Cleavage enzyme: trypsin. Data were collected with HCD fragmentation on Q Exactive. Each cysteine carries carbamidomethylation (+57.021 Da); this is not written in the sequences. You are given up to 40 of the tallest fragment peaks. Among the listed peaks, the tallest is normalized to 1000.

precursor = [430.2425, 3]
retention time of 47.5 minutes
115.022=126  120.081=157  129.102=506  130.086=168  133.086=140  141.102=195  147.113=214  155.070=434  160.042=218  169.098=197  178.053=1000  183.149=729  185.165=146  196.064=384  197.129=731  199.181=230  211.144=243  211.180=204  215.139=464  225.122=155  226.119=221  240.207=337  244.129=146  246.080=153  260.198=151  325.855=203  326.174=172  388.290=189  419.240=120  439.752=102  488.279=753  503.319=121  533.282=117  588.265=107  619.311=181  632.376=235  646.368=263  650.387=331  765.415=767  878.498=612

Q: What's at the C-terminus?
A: It is lysine (K).

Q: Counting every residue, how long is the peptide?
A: 11 amino acid residues.

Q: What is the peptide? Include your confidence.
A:
  ELAPLDFDKLK - 99%

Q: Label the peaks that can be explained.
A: 120.08 = imm. F; 129.10 = y(1)-H2O+; 130.09 = y(1)-NH3+; 147.11 = y(1)+; 215.14 = a(2)+; 225.12 = b(2)-H2O+; 260.20 = y(2)+; 325.86 = y(8)+++; 388.29 = y(3)+; 439.75 = y(7)++; 488.28 = y(8)++; 503.32 = y(4)+; 588.27 = int(PLDFD); 632.38 = y(5)-H2O+; 650.39 = y(5)+; 765.42 = y(6)+; 878.50 = y(7)+